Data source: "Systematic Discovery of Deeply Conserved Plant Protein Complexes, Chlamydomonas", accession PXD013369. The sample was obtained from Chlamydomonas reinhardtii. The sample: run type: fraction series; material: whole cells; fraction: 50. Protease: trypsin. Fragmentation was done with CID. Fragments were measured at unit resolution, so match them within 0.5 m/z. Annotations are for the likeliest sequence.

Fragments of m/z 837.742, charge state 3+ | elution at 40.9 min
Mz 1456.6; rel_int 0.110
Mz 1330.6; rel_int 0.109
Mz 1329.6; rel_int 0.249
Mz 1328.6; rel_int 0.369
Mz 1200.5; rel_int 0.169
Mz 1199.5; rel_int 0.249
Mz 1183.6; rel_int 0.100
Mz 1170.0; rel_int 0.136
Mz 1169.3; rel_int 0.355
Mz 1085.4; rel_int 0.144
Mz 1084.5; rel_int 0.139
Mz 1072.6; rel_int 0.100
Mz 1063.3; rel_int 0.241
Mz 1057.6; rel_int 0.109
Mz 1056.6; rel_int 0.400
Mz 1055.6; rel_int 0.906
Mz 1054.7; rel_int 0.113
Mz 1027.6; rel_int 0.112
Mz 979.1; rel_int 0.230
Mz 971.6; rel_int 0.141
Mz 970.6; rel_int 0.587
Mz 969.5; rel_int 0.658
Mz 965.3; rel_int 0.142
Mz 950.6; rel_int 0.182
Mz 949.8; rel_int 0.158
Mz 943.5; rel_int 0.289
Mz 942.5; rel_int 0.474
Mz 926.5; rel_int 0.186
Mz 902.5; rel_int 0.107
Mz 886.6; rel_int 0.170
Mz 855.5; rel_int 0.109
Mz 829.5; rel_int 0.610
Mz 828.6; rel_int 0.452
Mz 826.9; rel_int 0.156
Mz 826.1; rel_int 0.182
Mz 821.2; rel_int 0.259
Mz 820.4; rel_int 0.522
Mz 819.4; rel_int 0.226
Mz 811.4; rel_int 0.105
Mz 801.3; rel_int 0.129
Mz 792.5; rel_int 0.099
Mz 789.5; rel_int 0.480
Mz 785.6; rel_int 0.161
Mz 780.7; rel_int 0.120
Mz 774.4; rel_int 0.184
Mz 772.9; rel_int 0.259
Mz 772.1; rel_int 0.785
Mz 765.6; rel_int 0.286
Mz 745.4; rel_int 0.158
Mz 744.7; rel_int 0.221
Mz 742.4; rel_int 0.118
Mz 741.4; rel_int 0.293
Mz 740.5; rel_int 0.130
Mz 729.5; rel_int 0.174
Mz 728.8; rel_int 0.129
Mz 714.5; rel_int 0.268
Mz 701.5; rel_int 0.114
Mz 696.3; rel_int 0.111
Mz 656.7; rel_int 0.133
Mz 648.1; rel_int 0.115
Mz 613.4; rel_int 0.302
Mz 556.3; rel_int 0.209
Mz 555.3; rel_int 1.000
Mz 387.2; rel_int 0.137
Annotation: 387.2 is y3 | 555.3 is y5 | 741.4 is y6 | 855.5 is y7 | 969.5 is y8 | 1084.5 is y9 | 1199.5 is y10 | 1328.6 is y11 | 1456.6 is y12 | 728.8 is y12++ | 785.6 is y13++ | 613.4 is b5 | 942.5 is b8 | 1055.6 is b9 | 1183.6 is b10 | 714.5 is b12++ | 772.1 is b13++ | 979.1 is b16++ | 1169.3 is b20++ | 811.4 is b7-H2O | 648.1 is b11-H2O++ | 1027.6 is b17++ or a9 | 556.3 is y5 M+1 | 742.4 is y6 M+1 | 943.5 is b8 M+1 | 1056.6 is b9 M+1 | 1200.5 is y10 M+1 | 1329.6 is y11 M+1
Ranked matches:
1) RIVEDSEILKEDDNNWPAPDR: confident, 99%
Matched intensity: 53%; Cleavages seen: 12 of 20; From protein: Uncharacterized protein (CHLRE_09g392692v5, A8J073); Protein positions: 62-82; Organism: Chlamydomonas reinhardtii; Observed mass: 2510.204 Da; Residues whose order the peaks leave open: R1-D5, S6-I8, P17-A18, P19-D20